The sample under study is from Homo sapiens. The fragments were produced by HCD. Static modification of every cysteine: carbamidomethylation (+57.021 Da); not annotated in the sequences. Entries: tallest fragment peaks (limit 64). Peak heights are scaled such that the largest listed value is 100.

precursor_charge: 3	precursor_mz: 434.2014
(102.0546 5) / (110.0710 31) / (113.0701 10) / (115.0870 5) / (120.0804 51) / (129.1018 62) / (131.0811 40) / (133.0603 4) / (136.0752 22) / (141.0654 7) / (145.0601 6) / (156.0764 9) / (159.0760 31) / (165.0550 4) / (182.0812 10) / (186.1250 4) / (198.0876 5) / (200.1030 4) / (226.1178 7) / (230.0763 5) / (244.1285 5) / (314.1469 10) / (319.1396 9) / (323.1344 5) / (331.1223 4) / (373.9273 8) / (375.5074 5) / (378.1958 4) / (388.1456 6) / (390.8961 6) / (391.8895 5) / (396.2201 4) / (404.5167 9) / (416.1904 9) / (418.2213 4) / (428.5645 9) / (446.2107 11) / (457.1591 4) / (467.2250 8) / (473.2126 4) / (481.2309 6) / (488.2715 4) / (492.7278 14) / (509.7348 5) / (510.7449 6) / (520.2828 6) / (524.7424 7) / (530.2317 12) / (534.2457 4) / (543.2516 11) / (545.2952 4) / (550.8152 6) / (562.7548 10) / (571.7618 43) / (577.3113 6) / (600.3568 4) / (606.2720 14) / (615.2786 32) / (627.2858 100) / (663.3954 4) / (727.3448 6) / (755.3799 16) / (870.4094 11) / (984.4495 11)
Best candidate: ASGTNDKPGGPHY
Match probability: 0.99
Alternatives: nothing close
PTMs: none
Elemental formula: C55H81N17O20
Theoretical neutral mass: 1299.5844 Da
Share of listed intensity explained: 63%
Cleavages seen: 12 of 12
Protein match: Delta-1-pyrroline-5-carboxylate dehydrogenase, mitochondrial (ALDH4A1, P30038)
Position in protein: 525-537
Protein's organism: Homo sapiens
Measured neutral mass: 1299.582 Da
Annotation: 110.0710 H immonium; 131.0811 a2; 136.0752 Y immonium; 141.0654 b2-H2O; 145.0601 SG internal; 159.0760 b2; 182.0812 y1; 198.0876 b3-H2O; 230.0763 ND internal; 244.1285 DK internal; 314.1469 y6++; 319.1396 y2; 331.1223 TND internal; 378.1958 y7++; 388.1456 GTND internal; 416.1904 y3; 446.2107 PGGPH internal; 473.2126 y4; 492.7278 y9++; 530.2317 y5; 534.2457 y10-H2O++; 543.2516 y10++; 562.7548 y11-H2O++; 571.7618 y11++; 606.2720 y12-H2O++; 615.2786 y12++; 627.2858 y6; 755.3799 y7; 870.4094 y8; 984.4495 y9